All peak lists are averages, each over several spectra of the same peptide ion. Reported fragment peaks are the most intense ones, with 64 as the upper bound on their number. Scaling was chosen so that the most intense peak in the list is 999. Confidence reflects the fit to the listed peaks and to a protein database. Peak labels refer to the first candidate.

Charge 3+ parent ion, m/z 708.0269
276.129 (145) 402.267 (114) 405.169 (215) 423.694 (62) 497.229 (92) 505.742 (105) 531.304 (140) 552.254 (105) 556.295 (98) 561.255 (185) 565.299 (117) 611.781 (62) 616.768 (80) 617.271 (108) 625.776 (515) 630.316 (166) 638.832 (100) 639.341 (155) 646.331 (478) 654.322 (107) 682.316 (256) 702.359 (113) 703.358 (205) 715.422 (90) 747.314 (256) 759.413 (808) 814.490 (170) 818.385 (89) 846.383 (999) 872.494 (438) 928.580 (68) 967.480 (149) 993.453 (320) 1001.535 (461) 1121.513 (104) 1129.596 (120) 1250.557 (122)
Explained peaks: int FQ at 276.129; y4 at 402.267; int FQE at 405.169; b8^2 at 423.694; b9^2 at 497.229; y5 at 531.304; b10-H2O^2 at 552.254; y10-H2O^2 at 556.295; b5 at 561.255; y10^2 at 565.299; b11-H2O^2 at 616.768; b11-H2O^2+i at 617.271; b11^2 at 625.776; y11-NH3^2 at 630.316; y11^2 at 638.832; y11^2+i at 639.341; y6 at 646.331; b12^2 at 682.316; b7 at 747.314; y7 at 759.413; a8 at 818.385; b8 at 846.383; y8 at 872.494; y17^2 at 967.480; b9 at 993.453; y9 at 1001.535; b10 at 1121.513; y10 at 1129.596; b11 at 1250.557
Match: TSTDRDAVFQELLDEIAAK 0.99
PTMs: none | Molecular formula: C91H148N24O34 | Theoretical neutral mass: 2121.0590 Da | Share of listed intensity explained: 88% | Bonds covered: 11 of 18

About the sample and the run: Organism: Zea mays. Ion dissociation was performed by CID.